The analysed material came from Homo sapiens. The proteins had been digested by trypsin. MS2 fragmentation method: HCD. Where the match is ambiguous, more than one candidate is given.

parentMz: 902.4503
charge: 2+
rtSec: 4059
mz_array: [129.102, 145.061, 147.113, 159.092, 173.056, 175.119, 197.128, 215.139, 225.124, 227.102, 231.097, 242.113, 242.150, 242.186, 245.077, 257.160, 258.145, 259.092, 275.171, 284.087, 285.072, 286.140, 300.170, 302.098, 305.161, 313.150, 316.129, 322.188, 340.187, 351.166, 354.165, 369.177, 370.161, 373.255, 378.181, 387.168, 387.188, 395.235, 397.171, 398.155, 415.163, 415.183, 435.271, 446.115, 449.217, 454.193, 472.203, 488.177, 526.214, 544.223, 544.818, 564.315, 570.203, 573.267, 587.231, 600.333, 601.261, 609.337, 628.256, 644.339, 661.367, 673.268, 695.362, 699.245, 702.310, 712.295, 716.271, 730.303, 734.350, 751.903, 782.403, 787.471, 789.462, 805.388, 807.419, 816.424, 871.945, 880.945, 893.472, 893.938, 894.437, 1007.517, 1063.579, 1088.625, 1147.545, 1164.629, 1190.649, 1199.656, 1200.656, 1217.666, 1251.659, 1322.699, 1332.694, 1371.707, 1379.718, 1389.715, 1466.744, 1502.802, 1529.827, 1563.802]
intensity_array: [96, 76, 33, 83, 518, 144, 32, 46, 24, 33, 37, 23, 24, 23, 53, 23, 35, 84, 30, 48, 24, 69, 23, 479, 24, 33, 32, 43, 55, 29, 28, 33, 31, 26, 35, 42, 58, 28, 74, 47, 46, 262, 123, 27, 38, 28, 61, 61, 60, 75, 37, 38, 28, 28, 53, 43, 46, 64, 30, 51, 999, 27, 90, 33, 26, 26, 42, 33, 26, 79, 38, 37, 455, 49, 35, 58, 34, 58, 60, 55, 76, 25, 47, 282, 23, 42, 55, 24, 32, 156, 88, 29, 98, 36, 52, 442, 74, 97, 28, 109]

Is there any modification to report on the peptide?
The answer is yes: carbamylation on the N-terminus.

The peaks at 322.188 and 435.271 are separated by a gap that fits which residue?
Observed 113.083, residue mass 113.084, matched to leucine or isoleucine (L/I).

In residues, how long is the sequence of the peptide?
Residues: 14.

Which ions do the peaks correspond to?
175.119: y1, 322.188: y2, 435.271: y3, 564.315: y4, 661.367: y5, 789.462: y6, 1088.625: y8, 544.818: y8++, 1217.666: y9, 609.337: y9++, 1332.694: y10, 1389.715: y11, 695.362: y11++, 1502.802: y12, 751.903: y12++, 816.424: y13++, 173.056: b1, 302.098: b2, 415.183: b3, 472.203: b4, 587.231: b5, 716.271: b6, 305.161: y2-NH3, 644.339: y5-NH3, 1199.656: y9-H2O, 600.333: y9-H2O++, 1371.707: y11-H2O, 807.419: y13-H2O++, 284.087: b2-H2O, 397.171: b3-H2O, 454.193: b4-H2O, 145.061: a1, 387.188: a3, 893.938: parent-NH3++, 227.102: PE internal, 242.186: LK internal, 245.077: DE internal, 286.140: LGD internal, 300.170: WL internal, 316.129: EW internal, 340.187: PEL internal, 488.177: GDEW internal, 159.092: immonium W, 894.437: parent-NH3++ 13C, 1200.656: y9-H2O 13C

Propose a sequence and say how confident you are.
(carb)-EELGDEWLKPELFR
ID confidence: 99%
Not ruled out: none